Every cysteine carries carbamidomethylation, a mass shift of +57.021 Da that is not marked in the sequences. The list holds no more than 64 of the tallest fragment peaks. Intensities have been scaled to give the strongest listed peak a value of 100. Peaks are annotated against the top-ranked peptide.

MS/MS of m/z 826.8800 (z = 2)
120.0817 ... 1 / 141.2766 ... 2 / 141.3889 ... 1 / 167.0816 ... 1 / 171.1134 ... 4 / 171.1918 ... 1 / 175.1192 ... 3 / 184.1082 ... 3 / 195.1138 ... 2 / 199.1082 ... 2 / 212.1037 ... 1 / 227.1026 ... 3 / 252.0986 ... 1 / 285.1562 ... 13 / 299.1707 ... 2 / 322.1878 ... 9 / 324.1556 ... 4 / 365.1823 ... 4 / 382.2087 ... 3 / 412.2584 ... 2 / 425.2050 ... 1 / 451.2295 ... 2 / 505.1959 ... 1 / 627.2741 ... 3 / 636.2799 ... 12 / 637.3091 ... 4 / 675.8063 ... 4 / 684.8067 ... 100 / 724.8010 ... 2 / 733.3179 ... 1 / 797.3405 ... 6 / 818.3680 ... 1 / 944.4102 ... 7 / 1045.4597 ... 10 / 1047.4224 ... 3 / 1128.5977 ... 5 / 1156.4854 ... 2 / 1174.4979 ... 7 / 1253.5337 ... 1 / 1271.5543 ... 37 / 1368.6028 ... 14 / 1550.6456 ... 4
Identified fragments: 684.8067: y10^2, 1271.5543: y9, 1368.6028: y10, 285.1562: b3, 636.2799: y9^2, 1045.4597: y7, 322.1878: y2, 944.4102: y6, 1174.4979: y8, 797.3405: y5, 365.1823: b4-NH3, 171.1134: b2, 637.3091: y4, 675.8063: y10-H2O^2, 324.1556: int. PPE, 175.1192: y1, 627.2741: y9-H2O^2, 184.1082: int. NP-CO, 227.1026: int. PE, 382.2087: b4, 451.2295: y3, 1156.4854: y8-H2O, 195.1138: int. PP, 199.1082: int. PE-CO, 733.3179: y11-NH3^2, 1253.5337: y9-H2O, 818.3680: parent-NH3^2, 212.1037: int. NP, 425.2050: int. PPET, 120.0817: Imm-F
Putative IDs: {"LGNPPETFCWEFR": "99%"}
Chemical formula: C76H105N19O21S | Explained intensity: 91% | Backbone bonds with an ion: 11 of 12 | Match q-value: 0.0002 | Protein's organism: Gallus gallus | Observed mass: 1651.745 Da | Residues the ladder does not order: L1-G2

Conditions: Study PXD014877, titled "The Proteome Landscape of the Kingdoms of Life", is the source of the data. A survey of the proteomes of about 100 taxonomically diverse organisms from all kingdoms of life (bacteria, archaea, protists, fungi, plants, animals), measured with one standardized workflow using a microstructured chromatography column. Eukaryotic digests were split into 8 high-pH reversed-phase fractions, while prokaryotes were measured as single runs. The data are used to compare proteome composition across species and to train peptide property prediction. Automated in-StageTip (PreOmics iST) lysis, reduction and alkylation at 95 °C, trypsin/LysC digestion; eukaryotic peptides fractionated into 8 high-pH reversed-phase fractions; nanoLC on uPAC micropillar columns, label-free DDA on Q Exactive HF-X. The sample: organism: Gallus gallus; fraction: high-pH fraction 7. The protease used was trypsin. Dissociation method: HCD.